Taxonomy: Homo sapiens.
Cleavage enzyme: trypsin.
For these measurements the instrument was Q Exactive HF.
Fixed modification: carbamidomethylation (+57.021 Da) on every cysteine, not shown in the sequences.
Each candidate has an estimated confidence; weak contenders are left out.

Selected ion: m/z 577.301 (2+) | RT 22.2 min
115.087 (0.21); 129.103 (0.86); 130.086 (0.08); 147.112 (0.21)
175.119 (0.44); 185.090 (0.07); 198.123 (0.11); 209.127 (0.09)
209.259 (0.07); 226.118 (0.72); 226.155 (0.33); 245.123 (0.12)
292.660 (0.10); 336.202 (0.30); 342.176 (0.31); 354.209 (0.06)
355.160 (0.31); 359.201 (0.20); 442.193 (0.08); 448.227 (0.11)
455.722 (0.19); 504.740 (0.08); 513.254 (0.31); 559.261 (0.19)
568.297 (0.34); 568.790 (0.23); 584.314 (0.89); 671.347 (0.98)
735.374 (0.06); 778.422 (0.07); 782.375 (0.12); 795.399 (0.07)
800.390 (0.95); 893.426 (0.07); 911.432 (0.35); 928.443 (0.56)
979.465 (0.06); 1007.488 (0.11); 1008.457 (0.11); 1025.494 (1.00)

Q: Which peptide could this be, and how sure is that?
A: KPQESPGAPSR
Probability: 99%

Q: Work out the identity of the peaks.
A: 175.12 -> y1+, 185.09 -> int(SP), 198.12 -> int(PQ-CO), 209.13 -> b2-NH3+, 226.12 -> int(PQ), 226.16 -> b2+, 245.12 -> y2-NH3+, 292.66 -> y6++, 336.20 -> b3-H2O+, 342.18 -> y3-NH3+, 354.21 -> b3+, 355.16 -> int(PQE), 359.20 -> y3+, 442.19 -> int(PQES), 455.72 -> y9-H2O++, 504.74 -> y10-NH3++, 513.25 -> y10++, 568.30 -> p-H2O++, 568.79 -> p-NH3++, 584.31 -> y6+, 671.35 -> y7+, 782.38 -> y8-H2O+, 795.40 -> b8+, 800.39 -> y8+, 928.44 -> y9+, 1007.49 -> y10-H2O+, 1025.49 -> y10+

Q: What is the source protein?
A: Protein FAM162A (FAM162A, Q96A26), residues 43 to 53.

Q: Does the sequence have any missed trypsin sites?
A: The peptide contains none.

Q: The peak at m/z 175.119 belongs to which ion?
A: Peak at m/z 175.119, assigned y1+: the last residue (R), charge 1+.